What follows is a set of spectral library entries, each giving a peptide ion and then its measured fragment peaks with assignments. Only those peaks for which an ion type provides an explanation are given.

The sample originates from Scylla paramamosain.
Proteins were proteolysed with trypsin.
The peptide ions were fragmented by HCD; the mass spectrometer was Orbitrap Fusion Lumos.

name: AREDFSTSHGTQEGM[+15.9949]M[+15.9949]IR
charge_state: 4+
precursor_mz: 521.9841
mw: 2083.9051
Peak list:
101.07 ... 0.129 = Q immonium
102.06 ... 0.193 = E immonium
110.07 ... 1.000 = H immonium
120.08 ... 0.595 = F immonium
158.09 ... 0.114 = y1-17
175.12 ... 0.619 = y1
195.09 ... 0.153 = int. HG
211.12 ... 0.185 = b2-17
225.10 ... 0.146 = int. SH
288.20 ... 0.240 = y2
371.24 ... 0.275 = y3-64
435.24 ... 0.260 = y3
472.22 ... 0.942 = b4
518.28 ... 0.152 = y4-64
544.74 ... 0.282 = b10^2
575.30 ... 0.298 = y5-64
586.26 ... 0.216 = b11-18^2
595.27 ... 0.130 = b11^2
619.28 ... 0.260 = b5
706.32 ... 0.109 = b6
807.36 ... 0.118 = b7
866.40 ... 0.196 = a8
876.38 ... 0.265 = b8-18
894.40 ... 0.417 = b8
Certainty: 0.99

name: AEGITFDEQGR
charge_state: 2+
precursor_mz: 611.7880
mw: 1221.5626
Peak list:
101.07 ... 0.081 = Q immonium
102.05 ... 0.166 = E immonium
120.08 ... 0.177 = F immonium
158.09 ... 0.105 = y1-17
173.09 ... 0.406 = a2
175.12 ... 0.298 = y1
201.09 ... 0.493 = b2
232.14 ... 0.070 = y2
240.10 ... 0.064 = b3-18
245.08 ... 0.082 = int. DE
254.15 ... 0.083 = int. GIT-18
258.11 ... 0.538 = b3
272.16 ... 0.068 = int. GIT
360.20 ... 0.228 = y3
364.15 ... 0.081 = int. TFD
489.24 ... 0.414 = y4
604.27 ... 0.334 = y5
751.33 ... 0.444 = y6
852.38 ... 1.000 = y7
965.46 ... 0.064 = y8
1022.49 ... 0.383 = y9
Certainty: 0.99

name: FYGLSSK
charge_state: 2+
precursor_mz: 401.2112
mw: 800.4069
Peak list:
120.08 ... 1.000 = F immonium
129.10 ... 0.192 = y1-18
130.09 ... 0.097 = y1-17
136.08 ... 0.575 = Y immonium
143.12 ... 0.115 = int. GL-28
147.08 ... 0.022 = int. SS-28
147.11 ... 0.156 = y1
171.11 ... 0.088 = int. GL
173.13 ... 0.023 = int. LS-28
175.07 ... 0.021 = int. SS
183.11 ... 0.023 = int. LS-18
201.12 ... 0.034 = int. LS
216.13 ... 0.049 = y2-18
221.09 ... 0.052 = int. YG
234.14 ... 0.150 = y2
240.13 ... 0.054 = int. GLS-18
258.14 ... 0.034 = int. GLS
283.14 ... 0.073 = a2
303.17 ... 0.022 = y3-18
321.18 ... 0.154 = y3
491.28 ... 0.059 = y5
Certainty: 0.95